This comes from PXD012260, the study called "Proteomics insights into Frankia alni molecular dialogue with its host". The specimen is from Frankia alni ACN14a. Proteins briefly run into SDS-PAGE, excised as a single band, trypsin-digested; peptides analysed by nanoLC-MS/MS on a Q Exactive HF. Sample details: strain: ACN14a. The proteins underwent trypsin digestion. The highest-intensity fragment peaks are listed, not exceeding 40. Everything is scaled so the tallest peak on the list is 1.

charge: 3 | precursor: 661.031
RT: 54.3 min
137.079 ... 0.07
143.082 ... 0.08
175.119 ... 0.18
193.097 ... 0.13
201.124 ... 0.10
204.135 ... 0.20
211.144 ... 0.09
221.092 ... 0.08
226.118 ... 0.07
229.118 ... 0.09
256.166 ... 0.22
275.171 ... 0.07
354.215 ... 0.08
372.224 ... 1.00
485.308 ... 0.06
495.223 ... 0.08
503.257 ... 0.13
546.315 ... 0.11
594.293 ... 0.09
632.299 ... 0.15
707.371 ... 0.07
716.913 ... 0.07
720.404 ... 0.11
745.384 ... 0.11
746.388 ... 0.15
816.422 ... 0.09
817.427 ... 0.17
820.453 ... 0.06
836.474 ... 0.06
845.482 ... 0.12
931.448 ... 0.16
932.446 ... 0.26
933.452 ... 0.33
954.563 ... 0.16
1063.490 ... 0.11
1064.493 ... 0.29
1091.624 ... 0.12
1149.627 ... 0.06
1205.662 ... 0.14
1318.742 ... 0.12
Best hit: AGYGTVEVLHGLDLAIPAGK, good
Modified residues: none
Elemental formula: C90H145N23O27
Calculated mass: 1980.0680 Da
Bond coverage: 8 of 19
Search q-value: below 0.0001
From protein: ABC transporter ATP-binding protein (FRAAL1483, Q0RQN4)
Position in protein: 15-34
Organism: Frankia alni
Observed mass: 1980.071 Da
Residues the ladder does not order: A1-Y3, G4-V6, E7-L9, G11-A15, G19-K20
Peak annotations: 204.135 y2, 275.171 y3, 372.224 y4, 485.308 y5, 954.563 y10, 1091.624 y11, 546.315 y11^2+, 716.913 y14^2+, 845.482 y17^2+, 354.215 y4-H2O, 836.474 y17-H2O^2+, 226.118 internal PAG